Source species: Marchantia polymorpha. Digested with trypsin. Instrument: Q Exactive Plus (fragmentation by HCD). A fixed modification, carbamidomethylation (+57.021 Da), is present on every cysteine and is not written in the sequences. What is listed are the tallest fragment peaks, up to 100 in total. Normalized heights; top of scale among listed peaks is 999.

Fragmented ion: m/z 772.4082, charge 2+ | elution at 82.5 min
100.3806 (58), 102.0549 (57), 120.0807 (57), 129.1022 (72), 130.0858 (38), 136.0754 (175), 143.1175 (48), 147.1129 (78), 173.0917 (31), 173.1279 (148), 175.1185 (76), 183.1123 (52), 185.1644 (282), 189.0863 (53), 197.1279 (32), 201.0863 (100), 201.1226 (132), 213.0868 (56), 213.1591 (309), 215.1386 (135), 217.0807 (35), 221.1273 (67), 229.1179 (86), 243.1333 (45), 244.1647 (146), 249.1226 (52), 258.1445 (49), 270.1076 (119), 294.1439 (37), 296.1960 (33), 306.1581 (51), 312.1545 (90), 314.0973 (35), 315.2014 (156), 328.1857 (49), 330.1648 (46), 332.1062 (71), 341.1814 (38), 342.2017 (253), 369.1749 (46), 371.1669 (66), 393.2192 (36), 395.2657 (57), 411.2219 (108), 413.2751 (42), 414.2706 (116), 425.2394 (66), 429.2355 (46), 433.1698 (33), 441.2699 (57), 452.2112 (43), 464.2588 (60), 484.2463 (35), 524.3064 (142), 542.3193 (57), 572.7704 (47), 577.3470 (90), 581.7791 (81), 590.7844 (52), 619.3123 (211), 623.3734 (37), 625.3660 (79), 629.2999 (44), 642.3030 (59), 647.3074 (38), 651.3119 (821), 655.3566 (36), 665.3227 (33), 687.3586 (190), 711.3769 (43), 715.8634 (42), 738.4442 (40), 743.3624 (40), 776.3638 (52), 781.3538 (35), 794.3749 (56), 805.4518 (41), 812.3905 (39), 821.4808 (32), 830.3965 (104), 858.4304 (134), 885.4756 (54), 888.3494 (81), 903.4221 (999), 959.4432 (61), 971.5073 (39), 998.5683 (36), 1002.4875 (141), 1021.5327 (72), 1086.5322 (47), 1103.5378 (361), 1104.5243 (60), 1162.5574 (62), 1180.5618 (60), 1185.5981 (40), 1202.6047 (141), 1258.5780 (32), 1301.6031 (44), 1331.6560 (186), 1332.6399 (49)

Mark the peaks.
y1 175.1185, y2 306.1581, y7 903.4221, y7^2+ 452.2112, y8 1002.4875, y9 1103.5378, y10 1202.6047, y11 1331.6560, y12^2+ 715.8634, b2 213.1591, b3 342.2017, b4 441.2699, b5 542.3193, b7 738.4442, b5-18 524.3064, b6-18 623.3734, a2 185.1644, a4 413.2751, int. EVT-18 312.1545, int. VEV 328.1857, int. EVT 330.1648, int. VEVT 429.2355, imm E 102.0549

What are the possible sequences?
* IVEVTVPEIEEMR 0.99
Further peaks fit a co-eluting peptide: LGIQPIMM(ox)SAGELESGNAGEPAK/3 at m/z 772.71, with y1 147.1129, y3 315.2014, y8 743.3624, y9 830.3965, y10 959.4432